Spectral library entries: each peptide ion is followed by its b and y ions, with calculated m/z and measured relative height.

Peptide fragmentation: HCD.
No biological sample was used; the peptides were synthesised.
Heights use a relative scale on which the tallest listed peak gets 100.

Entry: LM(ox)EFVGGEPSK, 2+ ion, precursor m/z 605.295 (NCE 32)
147.113 = 63.82 [y1]
234.145 = 6.61 [y2]
261.127 = 69.78 [b2]
331.198 = 100.00 [y3]
390.169 = 39.06 [b3]
517.262 = 21.37 [y5]
537.238 = 15.19 [b4]
548.753 = 12.56 [y10++]
574.283 = 98.24 [y6]
636.306 = 9.00 [b5]
673.352 = 66.94 [y7]
820.420 = 51.22 [y8]
949.463 = 94.38 [y9]

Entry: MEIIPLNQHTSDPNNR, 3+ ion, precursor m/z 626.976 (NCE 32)
175.119 = 14.89 [y1]
261.090 = 92.29 [b2]
374.174 = 44.90 [b3]
470.715 = 7.12 [y8++]
500.258 = 100.00 [y4]
591.766 = 10.42 [y10++]
648.308 = 7.32 [y11++]
696.834 = 95.26 [y12++]
702.317 = 4.49 [y6]
753.376 = 16.52 [y13++]
803.364 = 17.97 [y7]
940.423 = 16.30 [y8]
1068.482 = 4.54 [y9]
1392.661 = 7.83 [y12]

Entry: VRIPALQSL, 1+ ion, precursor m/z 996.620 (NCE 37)
132.102 = 10.37 [y1]
256.177 = 100.00 [b2]
347.193 = 10.27 [y3]
369.261 = 25.22 [b3]
537.351 = 10.29 [b5]
628.366 = 43.33 [y6]
650.435 = 12.20 [b6]
778.493 = 14.64 [b7]
865.525 = 18.41 [b8]

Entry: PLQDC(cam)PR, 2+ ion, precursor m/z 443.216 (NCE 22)
175.119 = 1.45 [y1]
211.144 = 41.21 [b2]
272.172 = 4.63 [y2]
338.148 = 5.79 [y5++]
339.203 = 13.64 [b3]
394.690 = 8.25 [y6++]
432.202 = 21.17 [y3]
454.230 = 12.27 [b4]
547.229 = 27.66 [y4]
614.260 = 1.06 [b5]
675.288 = 100.00 [y5]
788.372 = 27.34 [y6]

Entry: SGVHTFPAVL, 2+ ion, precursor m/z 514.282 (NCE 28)
132.102 = 39.21 [y1]
231.170 = 18.74 [y2]
302.207 = 0.35 [y3]
315.156 = 1.63 [b6++]
363.682 = 14.31 [b7++]
381.188 = 15.11 [b4]
399.201 = 4.11 [b8++]
399.260 = 2.50 [y4]
482.236 = 27.88 [b5]
629.304 = 59.77 [b6]
726.357 = 7.94 [b7]
797.394 = 100.00 [b8]
896.462 = 15.38 [b9]

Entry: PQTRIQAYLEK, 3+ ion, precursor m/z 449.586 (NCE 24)
147.113 = 26.59 [y1]
226.119 = 13.49 [b2]
276.155 = 6.23 [y2]
327.166 = 2.48 [b3]
362.709 = 4.84 [b6++]
389.239 = 3.21 [y3]
398.227 = 10.60 [b7++]
479.759 = 27.27 [b8++]
536.301 = 14.17 [b9++]
552.303 = 3.96 [y4]
561.319 = 67.09 [y9++]
600.822 = 10.94 [b10++]
623.340 = 6.85 [y5]
625.349 = 100.00 [y10++]
795.447 = 3.97 [b7]
958.510 = 9.22 [b8]
1071.595 = 2.63 [b9]

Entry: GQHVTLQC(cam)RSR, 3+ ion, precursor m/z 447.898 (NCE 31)
175.119 = 2.71 [y1]
186.087 = 10.82 [b2]
262.151 = 1.81 [y2]
323.146 = 13.64 [b3]
353.674 = 2.56 [y5++]
410.216 = 4.11 [y6++]
422.215 = 4.11 [b4]
460.740 = 73.78 [y7++]
510.274 = 100.00 [y8++]
523.262 = 1.96 [b5]
578.283 = 1.28 [y4]
578.804 = 91.94 [y9++]
584.288 = 1.42 [b10++]
920.473 = 2.22 [y7]

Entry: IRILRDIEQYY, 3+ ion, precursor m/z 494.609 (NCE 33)
182.081 = 24.00 [y1]
270.192 = 1.37 [b2]
345.145 = 4.50 [y2]
384.248 = 18.26 [b6++]
440.790 = 6.72 [b7++]
505.311 = 51.71 [b8++]
569.341 = 100.00 [b9++]
650.872 = 19.97 [b10++]
1009.615 = 1.57 [b8]
1137.674 = 1.63 [b9]

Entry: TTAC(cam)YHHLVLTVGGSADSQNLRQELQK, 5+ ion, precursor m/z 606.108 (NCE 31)
147.113 = 40.38 [y1]
203.103 = 21.09 [b2]
275.171 = 14.79 [y2]
388.255 = 12.44 [y3]
436.179 = 9.81 [b7++]
485.247 = 3.06 [b13+++]
492.721 = 49.73 [b8++]
506.262 = 6.09 [y13+++]
514.796 = 6.07 [y8++]
517.298 = 4.94 [y4]
542.256 = 70.12 [b9++]
578.825 = 10.52 [y9++]
598.798 = 45.46 [b10++]
622.341 = 58.15 [y10++]
645.357 = 6.45 [y5]
649.322 = 29.37 [b11++]
679.855 = 100.00 [y11++]
698.856 = 5.44 [b12++]
715.373 = 47.14 [y12++]
727.366 = 15.32 [b13++]
755.877 = 6.00 [b14++]
758.889 = 18.04 [y13++]
787.400 = 17.20 [y14++]
799.393 = 5.87 [b15++]
801.458 = 8.40 [y6]
815.911 = 56.01 [y15++]
871.352 = 14.33 [b7]
984.436 = 12.50 [b8]
1028.585 = 5.14 [y8]
1083.504 = 11.69 [b9]
1196.588 = 6.57 [b10]

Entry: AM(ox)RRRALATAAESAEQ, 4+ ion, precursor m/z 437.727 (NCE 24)
147.076 = 100.00 [y1]
276.119 = 4.86 [y2]
348.535 = 2.35 [b9+++]
372.214 = 4.49 [b10+++]
395.893 = 8.72 [b11+++]
438.907 = 38.82 [b12+++]
458.576 = 4.70 [y13+++]
467.918 = 67.29 [b13+++]
491.597 = 24.16 [b14+++]
522.298 = 7.97 [b9++]
534.611 = 70.26 [b15+++]
557.817 = 8.81 [b10++]
593.335 = 13.62 [b11++]
657.857 = 28.74 [b12++]
701.373 = 15.49 [b13++]
736.891 = 44.92 [b14++]